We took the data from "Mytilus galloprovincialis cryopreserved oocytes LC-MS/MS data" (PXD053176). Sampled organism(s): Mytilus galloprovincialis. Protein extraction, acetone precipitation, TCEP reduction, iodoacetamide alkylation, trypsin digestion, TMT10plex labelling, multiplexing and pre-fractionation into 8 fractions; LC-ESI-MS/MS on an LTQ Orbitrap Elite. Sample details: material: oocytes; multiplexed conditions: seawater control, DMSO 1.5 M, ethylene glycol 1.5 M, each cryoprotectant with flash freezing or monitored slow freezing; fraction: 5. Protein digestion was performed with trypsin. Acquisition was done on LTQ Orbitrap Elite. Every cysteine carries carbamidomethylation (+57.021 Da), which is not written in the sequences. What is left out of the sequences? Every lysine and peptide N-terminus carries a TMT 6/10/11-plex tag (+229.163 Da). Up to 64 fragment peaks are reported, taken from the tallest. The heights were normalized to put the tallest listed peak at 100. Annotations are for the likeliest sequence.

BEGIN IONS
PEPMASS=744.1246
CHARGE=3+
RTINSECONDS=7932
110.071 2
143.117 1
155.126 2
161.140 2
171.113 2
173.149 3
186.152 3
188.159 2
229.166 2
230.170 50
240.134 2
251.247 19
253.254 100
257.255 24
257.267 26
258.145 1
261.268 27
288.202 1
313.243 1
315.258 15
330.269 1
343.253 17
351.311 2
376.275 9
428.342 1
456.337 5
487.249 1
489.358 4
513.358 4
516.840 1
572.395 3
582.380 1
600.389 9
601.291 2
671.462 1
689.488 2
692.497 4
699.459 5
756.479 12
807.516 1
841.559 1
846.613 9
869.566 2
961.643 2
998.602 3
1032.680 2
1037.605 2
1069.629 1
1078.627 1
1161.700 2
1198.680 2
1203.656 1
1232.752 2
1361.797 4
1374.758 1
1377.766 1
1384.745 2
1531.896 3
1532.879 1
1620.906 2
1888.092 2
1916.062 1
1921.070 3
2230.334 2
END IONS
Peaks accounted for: 230.170 (intact tag), 240.134 (internal IGS-H2O), 258.145 (internal IGS), 315.258 (a1), 343.253 (b1), 376.275 (y1), 428.342 (a2), 456.337 (b2), 489.358 (y2), 513.358 (b3), 516.840 (y5^2), 572.395 (a4), 582.380 (b4-H2O), 600.389 (b4), 671.462 (a5), 699.459 (b5), 756.479 (b6), 846.613 (y3), 869.566 (b7), 961.643 (y4), 998.602 (b8), 1032.680 (y5), 1069.629 (b9), 1198.680 (b10), 1232.752 (y7), 1361.797 (y8), 1384.745 (b12), 1531.896 (y10), 1888.092 (y14)
Matches:
- IIGSVGIEAEADKIK | confident, 99%
Modifications: only the fixed ones
Molecular formula: C92[13C]12H179N20[15N]3O29
Explained intensity: 41%
Bond coverage: 14 of 14
Neutral mass: 2229.352 Da
Order not shown by the fragments: none